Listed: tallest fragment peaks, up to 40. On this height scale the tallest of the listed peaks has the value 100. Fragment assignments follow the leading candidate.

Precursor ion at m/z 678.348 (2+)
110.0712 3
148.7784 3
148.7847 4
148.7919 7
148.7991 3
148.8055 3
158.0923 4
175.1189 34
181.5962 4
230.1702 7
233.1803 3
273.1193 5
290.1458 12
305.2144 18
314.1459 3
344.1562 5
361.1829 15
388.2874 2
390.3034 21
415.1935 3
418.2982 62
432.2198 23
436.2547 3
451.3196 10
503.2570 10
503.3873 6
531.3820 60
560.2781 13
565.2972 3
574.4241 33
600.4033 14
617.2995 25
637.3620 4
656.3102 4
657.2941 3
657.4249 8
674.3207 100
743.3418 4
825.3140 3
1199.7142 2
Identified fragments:
  175.1189 y1+ +R
  290.1458 y2+ +D
  361.1829 y3+ +A
  432.2198 y4+ +A
  503.2570 y5+ +A
  560.2781 y6+ +G
  617.2995 y7+ +G
  674.3207 y8+ +G
  825.3140 y9+ +C[+47.9847]
  418.2982 b1+ +[+304.2071]-L
  531.3820 b2+ +L
  158.0923 y1-NH3+
  273.1193 y2-NH3+
  344.1562 y3-NH3+
  415.1935 y4-NH3+
  656.3102 y8-H2O+
  657.2941 y8-NH3+
  390.3034 a1+
  503.3873 a2+
  305.2144 tag ion
Call: [+304.2071]-LLC[+47.9847]GGGAAADR
Confidence: fairly confident
Intensity explained: 78% | Protein's organism: Mus musculus | Neutral mass: 1354.681 Da

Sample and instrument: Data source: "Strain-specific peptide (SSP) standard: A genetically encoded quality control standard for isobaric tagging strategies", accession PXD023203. The sample material stems from Mus musculus. Sample conditions: material: liver; mixed channels: liver from 8 mouse strains (129S1/SvImJ, A/J, C57BL/6J, CAST/EiJ, NOD/ShiLtJ, NZO/HlLtJ, PWK/PhJ, WSB/EiJ). Proteolytic enzyme: trypsin. The instrument was Orbitrap Eclipse, and the fragmentation method was HCD.